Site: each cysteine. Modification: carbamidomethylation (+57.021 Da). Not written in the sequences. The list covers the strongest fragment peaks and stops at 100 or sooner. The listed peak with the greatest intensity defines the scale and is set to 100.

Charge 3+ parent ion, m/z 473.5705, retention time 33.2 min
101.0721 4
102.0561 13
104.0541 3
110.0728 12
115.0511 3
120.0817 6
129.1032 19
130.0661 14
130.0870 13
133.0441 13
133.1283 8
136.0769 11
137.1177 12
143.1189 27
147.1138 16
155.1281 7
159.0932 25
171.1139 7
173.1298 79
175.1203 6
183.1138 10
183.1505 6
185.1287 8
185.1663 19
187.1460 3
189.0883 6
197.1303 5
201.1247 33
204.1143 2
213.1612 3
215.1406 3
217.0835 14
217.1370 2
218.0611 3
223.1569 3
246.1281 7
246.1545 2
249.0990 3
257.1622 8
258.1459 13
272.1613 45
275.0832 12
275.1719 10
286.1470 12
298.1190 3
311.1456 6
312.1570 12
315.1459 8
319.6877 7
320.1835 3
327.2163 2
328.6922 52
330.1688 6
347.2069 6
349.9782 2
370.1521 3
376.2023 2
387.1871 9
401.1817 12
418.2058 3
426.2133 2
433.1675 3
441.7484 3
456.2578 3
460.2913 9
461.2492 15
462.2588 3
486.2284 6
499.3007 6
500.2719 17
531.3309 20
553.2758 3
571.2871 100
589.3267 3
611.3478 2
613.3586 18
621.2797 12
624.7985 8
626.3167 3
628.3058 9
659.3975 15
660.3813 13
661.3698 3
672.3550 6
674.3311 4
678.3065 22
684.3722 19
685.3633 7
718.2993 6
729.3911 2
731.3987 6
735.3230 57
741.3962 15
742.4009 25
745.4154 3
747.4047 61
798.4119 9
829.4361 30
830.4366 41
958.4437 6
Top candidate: AVREDLGGCWQK
Estimated probability: 99%
Modifications: only the fixed ones
Precursor error: +8.8 ppm
Cleavages seen: 11 of 11
Protein match: Coiled-coil domain-containing protein 85B (CCDC85B, Q15834)
Precursor neutral mass: 1417.690 Da
Identified fragments: 147.11 [y1]; 275.17 [y2]; 461.25 [y3]; 621.28 [y4]; 311.15 [y4^2]; 678.31 [y5]; 735.32 [y6]; 624.80 [y10^2]; 674.33 [y11^2]; 171.11 [b2]; 327.22 [b3]; 456.26 [b4]; 571.29 [b5]; 286.15 [b5^2]; 684.37 [b6]; 741.40 [b7]; 798.41 [b8]; 958.44 [b9]; 129.10 [y1-18]; 130.09 [y1-17]; 257.16 [y2-18]; 258.15 [y2-17]; 718.30 [y6-17]; 553.28 [b5-18]; 143.12 [a2]; 275.08 [int(GGC)]; 401.18 [int(RED)]; 101.07 [immonium Q]; 102.06 [immonium E]; 133.04 [immonium C(cam)]; 159.09 [immonium W]

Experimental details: Derived from Homo sapiens. Sample details: extract: whole proteome; method: triplex SILAC (light/medium/heavy), basic reversed-phase fractionation, Q Exactive; silac mix: light DMSO, medium lenalidomide 1 uM, heavy lenalidomide 10 uM; fraction: 19. Peptides were generated by digestion with trypsin. These are HCD spectra.